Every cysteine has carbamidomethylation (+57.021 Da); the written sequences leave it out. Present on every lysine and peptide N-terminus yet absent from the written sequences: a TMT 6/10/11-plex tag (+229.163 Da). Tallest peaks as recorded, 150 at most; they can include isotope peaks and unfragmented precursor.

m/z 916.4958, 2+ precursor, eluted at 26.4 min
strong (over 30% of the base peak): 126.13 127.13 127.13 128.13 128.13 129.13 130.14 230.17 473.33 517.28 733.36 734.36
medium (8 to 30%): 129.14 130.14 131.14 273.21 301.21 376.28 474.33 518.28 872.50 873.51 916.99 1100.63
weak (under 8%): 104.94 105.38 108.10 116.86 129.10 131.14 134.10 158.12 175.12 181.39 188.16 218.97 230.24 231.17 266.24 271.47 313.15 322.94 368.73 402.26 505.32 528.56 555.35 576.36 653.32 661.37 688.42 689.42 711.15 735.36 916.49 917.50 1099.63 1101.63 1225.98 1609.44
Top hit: ATDTDPSQVSQPK, high
Molecular formula: C72[13C]8H132N18[15N]2O28 | Theoretical neutral mass: 1830.9729 Da | Intensity explained: 85% | Precursor neutral mass: 1830.977 Da
Peak assignments: 376.28 y1; 473.33 y2; 688.42 y4; 1099.63 y8; 301.21 b1; 402.26 b2; 517.28 b3; 733.36 b5; 273.21 a1; 916.49 p²⁺; 313.15 internal-PSQ; 230.17 cleaved tag; 126.13 reporter ion; 127.13 reporter ion; 127.13 reporter ion; 128.13 reporter ion; 128.13 reporter ion; 129.13 reporter ion; 129.14 reporter ion; 130.14 reporter ion; 130.14 reporter ion; 131.14 reporter ion; 131.14 reporter ion; 231.17 cleaved tag isotope; 474.33 y2 isotope; 518.28 b3 isotope; 689.42 y4 isotope; 734.36 b5 isotope; 735.36 b5 2nd isotope; 916.99 p²⁺ isotope; 917.50 p²⁺ 2nd isotope

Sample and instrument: In terms of species, the sample is from Mus musculus. Experimental condition: strain: C57BL/6 background; material: tibialis anterior muscle; health: mixed: healthy and Duchenne muscular dystrophy models; time: 80 weeks of age; multiplexed genotypes: wild type, mdx, mdx52 (3 mice each); fraction: IEF fraction 21. Peptides were generated by digestion with trypsin. The measurements used Q Exactive as the mass spectrometer and HCD for fragmentation.